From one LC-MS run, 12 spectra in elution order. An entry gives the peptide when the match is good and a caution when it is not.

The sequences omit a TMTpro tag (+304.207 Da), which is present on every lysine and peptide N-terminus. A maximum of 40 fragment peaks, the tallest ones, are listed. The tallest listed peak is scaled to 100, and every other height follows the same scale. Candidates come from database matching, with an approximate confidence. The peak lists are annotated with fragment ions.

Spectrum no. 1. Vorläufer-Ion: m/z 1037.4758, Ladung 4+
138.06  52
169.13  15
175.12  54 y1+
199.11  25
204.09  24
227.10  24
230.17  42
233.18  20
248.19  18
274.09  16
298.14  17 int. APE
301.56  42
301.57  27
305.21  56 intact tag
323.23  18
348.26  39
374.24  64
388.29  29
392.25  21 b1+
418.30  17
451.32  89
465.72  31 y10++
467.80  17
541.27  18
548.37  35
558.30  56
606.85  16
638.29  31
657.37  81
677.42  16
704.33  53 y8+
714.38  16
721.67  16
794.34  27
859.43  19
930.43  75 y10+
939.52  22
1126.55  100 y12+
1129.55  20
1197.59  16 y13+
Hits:
* SPSS(ph)S(ph)PSSSAPEPQHSEHNLAAVAQAPVPEATGGAGDR isolated at M+2 10%
* S(ph)PSSS(ph)PSSSAPEPQHSEHNLAAVAQAPVPEATGGAGDR isolated at M+2 10%
* SPS(ph)SS(ph)PSSSAPEPQHSEHNLAAVAQAPVPEATGGAGDR isolated at M+2 5%
* S(ph)PS(ph)SSPSSSAPEPQHSEHNLAAVAQAPVPEATGGAGDR isolated at M+2 5%
* something unlisted 70%

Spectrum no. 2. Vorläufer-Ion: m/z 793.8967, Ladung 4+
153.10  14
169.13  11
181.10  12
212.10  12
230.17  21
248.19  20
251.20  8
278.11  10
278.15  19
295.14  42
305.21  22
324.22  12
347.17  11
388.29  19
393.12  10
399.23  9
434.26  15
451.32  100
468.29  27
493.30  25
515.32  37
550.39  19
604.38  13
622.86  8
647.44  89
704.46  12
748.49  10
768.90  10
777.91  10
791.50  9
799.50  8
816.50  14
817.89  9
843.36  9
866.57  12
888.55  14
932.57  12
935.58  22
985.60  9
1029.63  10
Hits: no peptide assigned

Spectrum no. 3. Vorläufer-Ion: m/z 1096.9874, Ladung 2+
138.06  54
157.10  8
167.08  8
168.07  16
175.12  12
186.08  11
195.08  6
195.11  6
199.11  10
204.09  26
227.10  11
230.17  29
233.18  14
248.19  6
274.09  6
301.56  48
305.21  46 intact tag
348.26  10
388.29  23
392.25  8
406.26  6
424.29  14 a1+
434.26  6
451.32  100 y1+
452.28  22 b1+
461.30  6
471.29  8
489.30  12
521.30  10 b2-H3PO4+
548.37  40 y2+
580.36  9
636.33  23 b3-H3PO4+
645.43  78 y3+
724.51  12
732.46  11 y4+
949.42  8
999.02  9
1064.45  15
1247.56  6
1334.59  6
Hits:
* FS(ph)DS(ph)EDDVTSPPK isolated at M+1 45%
* FS(ph)DSEDDVT(ph)SPPK isolated at M+1 15%
* something unlisted 40%

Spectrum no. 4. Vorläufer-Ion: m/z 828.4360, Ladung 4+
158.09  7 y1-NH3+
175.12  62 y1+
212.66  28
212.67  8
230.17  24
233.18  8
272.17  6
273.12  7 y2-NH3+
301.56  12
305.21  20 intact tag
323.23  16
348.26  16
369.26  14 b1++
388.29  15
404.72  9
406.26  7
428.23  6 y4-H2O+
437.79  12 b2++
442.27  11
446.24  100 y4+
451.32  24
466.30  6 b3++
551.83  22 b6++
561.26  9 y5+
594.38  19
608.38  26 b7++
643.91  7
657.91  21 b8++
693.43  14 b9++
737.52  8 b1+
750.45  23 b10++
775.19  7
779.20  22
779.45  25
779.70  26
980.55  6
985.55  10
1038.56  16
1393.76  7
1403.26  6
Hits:
* KHGGGGIVANLS(ph)EQS(ph)LKDGVDR isolated at M+1 98%
Formula: C117[13C]21H234N34[15N]6O48P2 | Protein's organism: Mus musculus | Order not fixed by the main ion series: L11-K17, G19-D21

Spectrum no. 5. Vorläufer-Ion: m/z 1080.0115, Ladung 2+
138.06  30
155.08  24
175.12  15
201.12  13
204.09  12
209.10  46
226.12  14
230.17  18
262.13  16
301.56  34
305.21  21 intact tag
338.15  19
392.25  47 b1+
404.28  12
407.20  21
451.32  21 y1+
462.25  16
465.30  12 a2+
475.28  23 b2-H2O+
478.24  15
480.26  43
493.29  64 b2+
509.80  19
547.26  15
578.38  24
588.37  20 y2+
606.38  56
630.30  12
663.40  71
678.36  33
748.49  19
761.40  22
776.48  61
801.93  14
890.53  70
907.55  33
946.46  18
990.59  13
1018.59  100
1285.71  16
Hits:
* STS(ph)QLSQTES(ph)GHK isolated at M+1 15%
* STS(ph)QLS(ph)QTESGHK isolated at M+1 5%
* STSQLS(ph)QTES(ph)GHK isolated at M+1 5%
* STS(ph)QLSQT(ph)ESGHK isolated at M+1 5%
* something unlisted 70%

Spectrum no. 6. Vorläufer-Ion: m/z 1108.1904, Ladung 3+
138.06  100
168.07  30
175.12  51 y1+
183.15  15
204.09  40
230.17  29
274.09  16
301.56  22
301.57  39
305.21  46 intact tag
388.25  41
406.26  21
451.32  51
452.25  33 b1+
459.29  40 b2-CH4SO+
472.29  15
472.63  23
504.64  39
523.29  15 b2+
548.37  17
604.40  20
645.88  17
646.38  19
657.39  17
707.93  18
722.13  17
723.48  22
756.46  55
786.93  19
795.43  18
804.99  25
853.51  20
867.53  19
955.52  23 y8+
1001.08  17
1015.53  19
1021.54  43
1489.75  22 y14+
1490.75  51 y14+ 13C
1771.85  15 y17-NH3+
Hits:
* M(ox)APT(ph)PIPTRS(ph)PSDSSTASTPIAEQIER isolated at M+2 30%
* M(ox)APT(ph)PIPT(ph)RSPSDSSTASTPIAEQIER isolated at M+2 10%
* M(ox)APT(ph)PIPTRSPS(ph)DSSTASTPIAEQIER isolated at M+2 10%
* something unlisted 50%

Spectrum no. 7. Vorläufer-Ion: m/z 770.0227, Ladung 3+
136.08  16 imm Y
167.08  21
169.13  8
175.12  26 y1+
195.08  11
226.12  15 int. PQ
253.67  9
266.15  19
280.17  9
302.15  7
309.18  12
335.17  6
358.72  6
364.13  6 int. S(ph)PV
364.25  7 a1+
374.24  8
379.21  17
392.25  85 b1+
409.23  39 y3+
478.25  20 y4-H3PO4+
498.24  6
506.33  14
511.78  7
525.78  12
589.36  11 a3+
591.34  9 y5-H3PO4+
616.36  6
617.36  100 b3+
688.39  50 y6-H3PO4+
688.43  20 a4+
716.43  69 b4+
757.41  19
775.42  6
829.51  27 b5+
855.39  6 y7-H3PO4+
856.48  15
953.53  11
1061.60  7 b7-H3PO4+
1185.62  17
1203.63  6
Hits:
* SPQVLYS(ph)PVS(ph)PLS(ph)PHR 85%
* SPQVLY(ph)S(ph)PVSPLS(ph)PHR 5%
Formula: C88[13C]7H154N23[15N]2O35P3 | Protein's organism: Mus musculus | Order not fixed by the main ion series: P2-Q3, Y6-S13, P14-H15

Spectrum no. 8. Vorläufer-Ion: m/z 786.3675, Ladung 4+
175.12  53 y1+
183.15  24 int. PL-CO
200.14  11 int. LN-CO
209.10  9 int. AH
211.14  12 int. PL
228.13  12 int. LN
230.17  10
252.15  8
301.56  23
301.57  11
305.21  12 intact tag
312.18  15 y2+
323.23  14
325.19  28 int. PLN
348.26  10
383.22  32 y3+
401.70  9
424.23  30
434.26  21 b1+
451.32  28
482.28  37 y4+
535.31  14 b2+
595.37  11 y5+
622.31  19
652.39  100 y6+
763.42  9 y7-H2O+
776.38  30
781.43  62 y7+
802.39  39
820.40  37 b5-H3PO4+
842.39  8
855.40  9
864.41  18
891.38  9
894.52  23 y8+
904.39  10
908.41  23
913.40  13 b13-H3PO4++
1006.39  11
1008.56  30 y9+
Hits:
* ETT(ph)SDPSRT(ph)PEEEPLNLEGLVAHR isolated at M+1 35%
* ETTS(ph)DPSRT(ph)PEEEPLNLEGLVAHR isolated at M+1 35%
* ETT(ph)SDPS(ph)RTPEEEPLNLEGLVAHR isolated at M+1 15%
* ETTS(ph)DPS(ph)RTPEEEPLNLEGLVAHR isolated at M+1 10%
Protein's organism: Mus musculus

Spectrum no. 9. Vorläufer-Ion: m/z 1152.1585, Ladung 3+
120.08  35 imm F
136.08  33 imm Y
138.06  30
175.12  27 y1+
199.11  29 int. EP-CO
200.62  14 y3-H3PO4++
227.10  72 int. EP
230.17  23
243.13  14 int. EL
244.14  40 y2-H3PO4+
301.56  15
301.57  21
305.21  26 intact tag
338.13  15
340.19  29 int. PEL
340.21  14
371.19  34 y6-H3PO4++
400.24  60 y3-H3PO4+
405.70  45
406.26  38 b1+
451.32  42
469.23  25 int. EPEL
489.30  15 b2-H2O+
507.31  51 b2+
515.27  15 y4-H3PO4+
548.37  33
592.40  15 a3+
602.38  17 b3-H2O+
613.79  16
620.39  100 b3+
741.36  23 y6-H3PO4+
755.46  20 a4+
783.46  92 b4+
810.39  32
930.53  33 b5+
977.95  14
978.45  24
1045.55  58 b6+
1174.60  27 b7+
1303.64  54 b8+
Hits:
* TTLYFDEEPELEMESLTDS(ph)PEDRS(ph)R isolated at M+1 80%
* TTLYFDEEPELEMES(ph)LTDSPEDRS(ph)R isolated at M+1 10%
* TTLYFDEEPELEMESLT(ph)DSPEDRS(ph)R isolated at M+1 10%
Protein's organism: Mus musculus

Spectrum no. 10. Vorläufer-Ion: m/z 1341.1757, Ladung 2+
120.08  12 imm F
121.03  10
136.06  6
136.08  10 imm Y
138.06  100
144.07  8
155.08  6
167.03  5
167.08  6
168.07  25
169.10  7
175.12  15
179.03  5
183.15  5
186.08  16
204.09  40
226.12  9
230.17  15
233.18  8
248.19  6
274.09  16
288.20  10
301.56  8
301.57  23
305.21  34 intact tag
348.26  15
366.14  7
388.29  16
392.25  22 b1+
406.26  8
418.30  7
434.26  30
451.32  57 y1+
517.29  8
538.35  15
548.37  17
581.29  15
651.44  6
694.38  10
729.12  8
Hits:
* SPYFS(ph)ASSAFSPTILSSDK isolated at M+1 15%
* SPY(ph)FSASSAFSPTILSSDK isolated at M+1 10%
* SPYFSASSAFSPTILS(ph)SDK isolated at M+1 5%
* SPYFSASSAFSPTILSS(ph)DK isolated at M+1 5%
* something unlisted 65%

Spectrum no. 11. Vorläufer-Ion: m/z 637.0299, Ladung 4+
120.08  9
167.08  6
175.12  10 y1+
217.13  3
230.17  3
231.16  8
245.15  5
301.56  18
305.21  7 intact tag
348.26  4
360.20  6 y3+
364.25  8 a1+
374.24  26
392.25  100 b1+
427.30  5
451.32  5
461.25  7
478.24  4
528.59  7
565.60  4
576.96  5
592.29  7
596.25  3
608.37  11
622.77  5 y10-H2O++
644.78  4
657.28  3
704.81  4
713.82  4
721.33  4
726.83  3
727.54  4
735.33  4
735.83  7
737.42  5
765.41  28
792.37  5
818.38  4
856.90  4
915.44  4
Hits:
* SPDSSQSSMAQEEEEEEQGR isolated at M+1 40%
* something unlisted 60%

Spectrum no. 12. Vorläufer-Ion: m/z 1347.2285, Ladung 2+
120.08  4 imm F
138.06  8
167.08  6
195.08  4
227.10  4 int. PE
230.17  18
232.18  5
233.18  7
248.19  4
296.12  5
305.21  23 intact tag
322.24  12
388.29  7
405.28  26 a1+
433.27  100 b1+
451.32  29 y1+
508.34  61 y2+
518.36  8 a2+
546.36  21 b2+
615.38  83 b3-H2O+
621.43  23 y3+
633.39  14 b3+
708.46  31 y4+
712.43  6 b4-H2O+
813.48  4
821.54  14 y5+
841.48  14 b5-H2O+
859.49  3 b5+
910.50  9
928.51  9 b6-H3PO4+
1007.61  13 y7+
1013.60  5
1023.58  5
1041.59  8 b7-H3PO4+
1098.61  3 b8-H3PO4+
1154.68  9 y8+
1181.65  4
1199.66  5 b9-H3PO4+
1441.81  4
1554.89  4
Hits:
* QLSPES(ph)LGTLQFGELSLGK isolated at M+1 75%
* QLS(ph)PESLGTLQFGELSLGK isolated at M+1 20%
Protein's organism: Mus musculus

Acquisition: The sample derives from Mus musculus. Brain proteome and phosphoproteome of APP knock-in (NL-G-F) mice were profiled with TMT labelling and compared with wild type controls to understand molecular changes in amyloid pathology. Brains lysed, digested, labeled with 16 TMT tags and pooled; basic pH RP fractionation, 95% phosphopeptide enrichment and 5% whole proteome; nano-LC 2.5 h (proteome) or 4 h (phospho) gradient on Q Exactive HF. Sample details: material: brain. Protease for the digest: trypsin. For these measurements the instrument was Q Exactive HF and fragmentation was done by HCD.